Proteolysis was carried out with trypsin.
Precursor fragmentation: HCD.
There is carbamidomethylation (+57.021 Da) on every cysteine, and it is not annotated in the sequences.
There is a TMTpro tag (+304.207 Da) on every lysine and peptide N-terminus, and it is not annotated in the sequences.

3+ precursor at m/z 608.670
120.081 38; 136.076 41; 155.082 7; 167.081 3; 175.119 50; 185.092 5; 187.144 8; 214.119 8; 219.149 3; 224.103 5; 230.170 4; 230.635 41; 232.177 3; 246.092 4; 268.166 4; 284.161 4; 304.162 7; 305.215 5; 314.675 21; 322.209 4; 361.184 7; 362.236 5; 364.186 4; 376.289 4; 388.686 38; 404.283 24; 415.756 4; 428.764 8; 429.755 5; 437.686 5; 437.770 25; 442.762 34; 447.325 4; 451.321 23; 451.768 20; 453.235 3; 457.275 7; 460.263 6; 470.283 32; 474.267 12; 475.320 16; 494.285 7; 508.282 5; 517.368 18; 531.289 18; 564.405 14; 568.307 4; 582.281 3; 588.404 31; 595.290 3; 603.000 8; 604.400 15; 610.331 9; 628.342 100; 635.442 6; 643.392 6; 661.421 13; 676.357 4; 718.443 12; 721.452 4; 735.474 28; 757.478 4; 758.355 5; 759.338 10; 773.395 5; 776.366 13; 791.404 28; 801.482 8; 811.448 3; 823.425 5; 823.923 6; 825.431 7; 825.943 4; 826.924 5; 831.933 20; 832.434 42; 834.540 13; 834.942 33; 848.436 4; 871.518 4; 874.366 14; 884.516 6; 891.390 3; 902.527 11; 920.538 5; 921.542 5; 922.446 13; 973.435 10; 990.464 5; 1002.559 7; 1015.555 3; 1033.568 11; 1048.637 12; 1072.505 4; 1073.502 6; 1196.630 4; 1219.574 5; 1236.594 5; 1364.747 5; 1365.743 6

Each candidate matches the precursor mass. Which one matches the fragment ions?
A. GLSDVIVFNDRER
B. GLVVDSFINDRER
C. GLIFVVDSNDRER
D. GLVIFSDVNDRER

Best fit: C

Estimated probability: 99%
Fragment ions: immonium F at 120.081, y1 at 175.119, y3^2 at 230.635, y2 at 304.162, cleaved tag at 305.215, b1 at 362.236, y6^2 at 388.686, y7-NH3^2 at 437.686, a2 at 447.325, y3 at 460.263, b2 at 475.320, b3 at 588.404, precursor-NH3^3 at 603.000, b4 at 735.474, y6-H2O at 758.355, y6-NH3 at 759.338, y6 at 776.366, b5 at 834.540, y7-NH3 at 874.366, y7 at 891.390, y8-NH3 at 973.435, y8 at 990.464, b7 at 1048.637, y9-NH3 at 1072.505, y10-NH3 at 1219.574, y10 at 1236.594, b10 at 1364.747, b10 iso1 at 1365.743